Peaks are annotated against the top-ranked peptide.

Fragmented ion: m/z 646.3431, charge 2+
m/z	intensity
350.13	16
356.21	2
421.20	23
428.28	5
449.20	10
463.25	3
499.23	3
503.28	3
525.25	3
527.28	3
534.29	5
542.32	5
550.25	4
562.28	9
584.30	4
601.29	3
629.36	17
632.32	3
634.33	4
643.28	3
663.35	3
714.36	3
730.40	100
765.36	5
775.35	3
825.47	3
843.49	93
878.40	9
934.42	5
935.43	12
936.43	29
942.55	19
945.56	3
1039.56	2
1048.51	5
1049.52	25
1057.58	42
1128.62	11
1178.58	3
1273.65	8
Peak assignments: 428.28 = y(4)+, 542.32 = y(5)+, 629.36 = y(6)+, 730.40 = y(7)+, 843.49 = y(8)+, 942.55 = y(9)+, 1057.58 = y(10)+, 1128.62 = y(11)+, 350.13 = b(3)+, 449.20 = b(4)+, 562.28 = b(5)+, 825.47 = y(8)-H2O+, 1039.56 = y(10)-H2O+, 421.20 = a(4)+, 534.29 = a(5)+
What it could be: {"YADVITSNPALK": 0.99}
Chemical formula: C58H94N14O19; Calculated mass: 1290.6820 Da; Precursor mass error: -8.0 ppm; Share of listed intensity explained: 71%; Backbone bonds with an ion: 8 of 11; Source protein: nitric oxide dioxygenase (PDIGIT_LOCUS3741, A0A9W4U6J2); Species: Periconia digitata; Cleavage: one end was not made by the enzyme

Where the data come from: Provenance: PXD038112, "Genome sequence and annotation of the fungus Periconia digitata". The analysed material came from Periconia digitata. Sample conditions: strain: Y3 (CNCM I-4278); material: mycelium. Digestion: trypsin. The mass spectrometer used for acquisition was timsTOF Pro.